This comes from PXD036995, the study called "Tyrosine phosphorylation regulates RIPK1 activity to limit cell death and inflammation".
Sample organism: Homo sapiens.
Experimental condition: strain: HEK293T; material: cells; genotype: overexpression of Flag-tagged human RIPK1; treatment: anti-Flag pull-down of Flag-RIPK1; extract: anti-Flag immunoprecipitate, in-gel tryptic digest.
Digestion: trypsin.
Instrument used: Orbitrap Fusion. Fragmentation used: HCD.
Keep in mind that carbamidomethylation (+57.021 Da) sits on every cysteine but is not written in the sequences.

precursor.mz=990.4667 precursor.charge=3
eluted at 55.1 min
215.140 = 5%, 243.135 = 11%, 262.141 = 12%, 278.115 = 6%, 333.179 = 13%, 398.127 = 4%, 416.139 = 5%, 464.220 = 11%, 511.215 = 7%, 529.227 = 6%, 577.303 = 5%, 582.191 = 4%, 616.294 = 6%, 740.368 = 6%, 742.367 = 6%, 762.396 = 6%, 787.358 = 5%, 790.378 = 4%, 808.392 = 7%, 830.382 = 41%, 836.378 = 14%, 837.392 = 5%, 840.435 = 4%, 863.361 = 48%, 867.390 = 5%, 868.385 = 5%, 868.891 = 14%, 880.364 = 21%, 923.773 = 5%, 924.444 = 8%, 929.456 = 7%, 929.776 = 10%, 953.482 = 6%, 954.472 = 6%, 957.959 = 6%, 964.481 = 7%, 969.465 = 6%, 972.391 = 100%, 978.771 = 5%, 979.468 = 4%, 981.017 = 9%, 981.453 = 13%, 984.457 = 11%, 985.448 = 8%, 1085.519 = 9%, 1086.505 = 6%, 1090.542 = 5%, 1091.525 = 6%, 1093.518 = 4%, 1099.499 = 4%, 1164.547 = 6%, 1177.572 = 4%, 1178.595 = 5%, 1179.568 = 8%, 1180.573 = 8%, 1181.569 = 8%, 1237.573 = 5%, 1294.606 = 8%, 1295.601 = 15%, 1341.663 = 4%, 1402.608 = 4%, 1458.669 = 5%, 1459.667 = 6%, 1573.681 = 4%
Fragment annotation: no assignments
Proposed peptide: no reliable match
Precursor neutral mass: 2968.378 Da